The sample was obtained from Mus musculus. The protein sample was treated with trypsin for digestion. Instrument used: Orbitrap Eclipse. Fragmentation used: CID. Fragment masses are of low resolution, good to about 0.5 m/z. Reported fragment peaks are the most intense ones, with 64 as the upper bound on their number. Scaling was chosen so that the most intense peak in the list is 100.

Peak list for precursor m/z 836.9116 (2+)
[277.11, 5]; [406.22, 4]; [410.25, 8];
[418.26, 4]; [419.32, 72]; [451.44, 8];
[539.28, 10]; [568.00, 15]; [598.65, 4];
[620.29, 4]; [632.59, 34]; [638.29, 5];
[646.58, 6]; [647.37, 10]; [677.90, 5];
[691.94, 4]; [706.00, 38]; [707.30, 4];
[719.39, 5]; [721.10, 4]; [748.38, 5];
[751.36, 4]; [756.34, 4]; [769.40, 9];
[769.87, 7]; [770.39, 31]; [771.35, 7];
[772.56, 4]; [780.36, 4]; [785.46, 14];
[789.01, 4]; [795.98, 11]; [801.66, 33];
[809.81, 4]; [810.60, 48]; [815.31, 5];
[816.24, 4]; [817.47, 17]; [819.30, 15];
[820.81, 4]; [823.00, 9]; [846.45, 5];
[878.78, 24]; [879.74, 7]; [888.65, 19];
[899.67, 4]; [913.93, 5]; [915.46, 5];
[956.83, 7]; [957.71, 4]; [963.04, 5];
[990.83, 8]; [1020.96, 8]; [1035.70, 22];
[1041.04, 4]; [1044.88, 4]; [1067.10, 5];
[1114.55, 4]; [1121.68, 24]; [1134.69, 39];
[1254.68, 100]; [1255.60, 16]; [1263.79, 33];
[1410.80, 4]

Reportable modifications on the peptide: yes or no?
Yes, the following: a TMTpro tag on the N-terminus.

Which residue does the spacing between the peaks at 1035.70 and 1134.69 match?
Between the peaks lies a gap of 98.99, matching valine (V), for which the residue mass is 99.07.

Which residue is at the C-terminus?
Aspartate, D.

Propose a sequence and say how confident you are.
(tmtpro)-NPPGFAFVEFED [99%]

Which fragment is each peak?
410.25: y3; 419.32: b1; 539.28: y4; 620.29: y5-H2O; 638.29: y5; 785.46: y6; 817.47: b5; 888.65: b6; 1035.70: b7; 1134.69: b8; 1254.68: y11; 1255.60: y11 isotope; 1263.79: b9; 1410.80: b10

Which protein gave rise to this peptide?
Serine/arginine-rich splicing factor 3 (Srsf3, P84104), residues 44 to 55 (shared; other genes: 1).